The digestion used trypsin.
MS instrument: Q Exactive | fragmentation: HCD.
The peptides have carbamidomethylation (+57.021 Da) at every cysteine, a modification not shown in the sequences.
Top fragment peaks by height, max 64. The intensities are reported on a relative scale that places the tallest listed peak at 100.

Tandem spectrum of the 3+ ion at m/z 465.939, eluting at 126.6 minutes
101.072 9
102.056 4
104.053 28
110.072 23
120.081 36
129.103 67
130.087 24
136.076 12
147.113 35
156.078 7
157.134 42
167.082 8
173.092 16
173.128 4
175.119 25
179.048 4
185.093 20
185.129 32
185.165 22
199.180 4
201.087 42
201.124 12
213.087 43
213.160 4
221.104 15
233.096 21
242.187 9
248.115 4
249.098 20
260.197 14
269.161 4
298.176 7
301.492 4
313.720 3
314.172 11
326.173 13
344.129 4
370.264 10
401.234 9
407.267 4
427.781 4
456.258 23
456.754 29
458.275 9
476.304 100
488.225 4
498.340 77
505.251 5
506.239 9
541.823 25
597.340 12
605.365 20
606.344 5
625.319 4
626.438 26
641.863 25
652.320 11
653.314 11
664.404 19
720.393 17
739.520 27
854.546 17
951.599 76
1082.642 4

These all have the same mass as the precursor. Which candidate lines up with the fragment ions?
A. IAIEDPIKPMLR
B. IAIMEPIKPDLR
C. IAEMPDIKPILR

Answer: C, IAEMPDIKPILR. Looking at matched b and y ions, we get 4 for A, 4 for B and 16 for C.

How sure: confident
Peaks accounted for: Imm-E (102.06), Imm-M (104.05), a2 (157.13), AE-28 internal (173.09), y1 (175.12), PD-28 internal (185.09), b2 (185.13), AE internal (201.09), PD internal (213.09), IK internal (242.19), y5^2+ (313.72), b3 (314.17), PDI internal (326.17), MPD internal (344.13), y6^2+ (370.26), y7^2+ (427.78), y8^2+ (476.30), y4 (498.34), y9^2+ (541.82), y10-18^2+ (597.34), y10^2+ (606.34), y5 (626.44), y11^2+ (641.86), PDIKPI internal (664.40), y6 (739.52), y7 (854.55), y8 (951.60), y9 (1082.64)